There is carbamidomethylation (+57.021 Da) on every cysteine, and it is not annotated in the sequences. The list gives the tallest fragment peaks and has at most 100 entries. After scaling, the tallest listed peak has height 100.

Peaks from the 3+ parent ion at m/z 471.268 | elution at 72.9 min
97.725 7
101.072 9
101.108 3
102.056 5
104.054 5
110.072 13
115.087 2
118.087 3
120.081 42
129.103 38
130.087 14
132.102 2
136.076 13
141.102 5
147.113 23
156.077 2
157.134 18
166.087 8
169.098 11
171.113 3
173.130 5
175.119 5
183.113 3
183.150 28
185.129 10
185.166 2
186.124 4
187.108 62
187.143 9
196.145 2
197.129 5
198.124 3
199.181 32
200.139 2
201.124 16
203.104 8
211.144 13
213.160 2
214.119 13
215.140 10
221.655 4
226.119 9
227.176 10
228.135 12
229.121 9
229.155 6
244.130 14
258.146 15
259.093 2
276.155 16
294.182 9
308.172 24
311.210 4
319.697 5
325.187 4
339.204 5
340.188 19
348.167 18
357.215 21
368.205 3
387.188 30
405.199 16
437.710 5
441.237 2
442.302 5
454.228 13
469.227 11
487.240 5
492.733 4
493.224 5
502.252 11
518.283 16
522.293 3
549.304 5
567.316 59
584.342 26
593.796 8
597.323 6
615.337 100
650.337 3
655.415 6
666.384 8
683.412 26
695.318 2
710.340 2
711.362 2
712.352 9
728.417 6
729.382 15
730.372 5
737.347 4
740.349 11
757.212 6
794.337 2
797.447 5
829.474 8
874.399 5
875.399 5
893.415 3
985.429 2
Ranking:
- KDLLNVNPIEEK: confident
Theoretical neutral mass: 1410.7718 Da | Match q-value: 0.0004 | Species: Nematostella vectensis | Termini: one end was not made by the enzyme | Order not shown by the fragments: K1-D2, L4-N5
Ions assigned:
- y1, 147.113
- y2, 276.155
- y3, 405.199
- y3²⁺, 203.104
- y4, 518.283
- y5, 615.337
- y5²⁺, 308.172
- y6, 729.382
- b2, 244.130
- b3, 357.215
- b5, 584.342
- b6, 683.412
- b7, 797.447
- y1-H2O, 129.103
- y1-NH3, 130.087
- y2-H2O, 258.146
- y3-H2O, 387.188
- y5-H2O, 597.323
- y6-NH3, 712.352
- b2-H2O, 226.119
- b3-H2O, 339.204
- b3-NH3, 340.188
- b5-NH3, 567.316
- b6-NH3, 666.384
- a1, 101.108
- a6, 655.415
- internal-PI-CO, 183.150
- internal-NV-CO, 186.124
- internal-LL-CO, 199.181
- internal-LN-CO, 200.139
- internal-DL-CO, 201.124
- internal-PI, 211.144
- internal-NV, 214.119
- internal-LL, 227.176
- internal-LN, 228.135
- internal-DL, 229.121
- internal-EE, 259.093
- internal-NPI, 325.187
- internal-NPIE, 454.228
- imm E, 102.056

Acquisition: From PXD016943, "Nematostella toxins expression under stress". Biological source: Nematostella vectensis. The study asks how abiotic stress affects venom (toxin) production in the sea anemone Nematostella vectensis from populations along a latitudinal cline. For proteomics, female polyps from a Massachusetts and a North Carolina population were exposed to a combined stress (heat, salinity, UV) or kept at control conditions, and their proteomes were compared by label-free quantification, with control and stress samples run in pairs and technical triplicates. Recorded for this sample: material: whole polyps (3 females pooled); strain: North Carolina population; treatment: control (20 °C, normal conditions). Protein digestion was performed with trypsin. Mass spectrometer Q Exactive, fragmentation HCD.